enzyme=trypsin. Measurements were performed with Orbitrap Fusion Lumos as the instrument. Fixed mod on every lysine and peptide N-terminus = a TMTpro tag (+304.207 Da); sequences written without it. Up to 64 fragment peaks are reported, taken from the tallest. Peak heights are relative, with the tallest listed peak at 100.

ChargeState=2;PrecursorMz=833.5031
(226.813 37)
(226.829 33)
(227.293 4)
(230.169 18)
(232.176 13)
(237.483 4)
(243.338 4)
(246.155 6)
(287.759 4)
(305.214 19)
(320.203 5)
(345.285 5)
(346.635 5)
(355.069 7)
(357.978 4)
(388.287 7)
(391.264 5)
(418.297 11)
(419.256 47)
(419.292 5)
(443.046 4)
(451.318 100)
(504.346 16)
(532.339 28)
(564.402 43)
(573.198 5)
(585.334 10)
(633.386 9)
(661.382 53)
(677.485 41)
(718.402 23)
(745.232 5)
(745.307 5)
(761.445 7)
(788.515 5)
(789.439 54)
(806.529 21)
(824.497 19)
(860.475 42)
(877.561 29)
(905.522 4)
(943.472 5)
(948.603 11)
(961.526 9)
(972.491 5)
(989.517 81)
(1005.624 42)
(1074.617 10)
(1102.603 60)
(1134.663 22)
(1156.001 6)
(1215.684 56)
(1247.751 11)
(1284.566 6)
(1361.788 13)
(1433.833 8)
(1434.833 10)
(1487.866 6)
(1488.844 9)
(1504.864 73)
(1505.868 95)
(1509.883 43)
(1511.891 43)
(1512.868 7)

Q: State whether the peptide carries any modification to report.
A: Negative.

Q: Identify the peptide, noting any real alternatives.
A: NLEGAAELIK - near certain, 99%

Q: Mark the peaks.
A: 451.318 is y1 +K, 564.402 is y2 +I, 677.485 is y3 +L, 806.529 is y4 +E, 877.561 is y5 +A, 948.603 is y6 +A, 1005.624 is y7 +G, 1134.663 is y8 +E, 1247.751 is y9 +L, 419.256 is b1 +N, 532.339 is b2 +L, 661.382 is b3 +E, 718.402 is b4 +G, 789.439 is b5 +A, 860.475 is b6 +A, 989.517 is b7 +E, 1102.603 is b8 +L, 1215.684 is b9 +I, 788.515 is y4-H2O, 972.491 is b7-NH3, 391.264 is a1, 504.346 is a2, 633.386 is a3, 761.445 is a5, 961.526 is a7, 824.497 is precursor-H2O²⁺, 305.214 is intact tag

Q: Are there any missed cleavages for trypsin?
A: None present.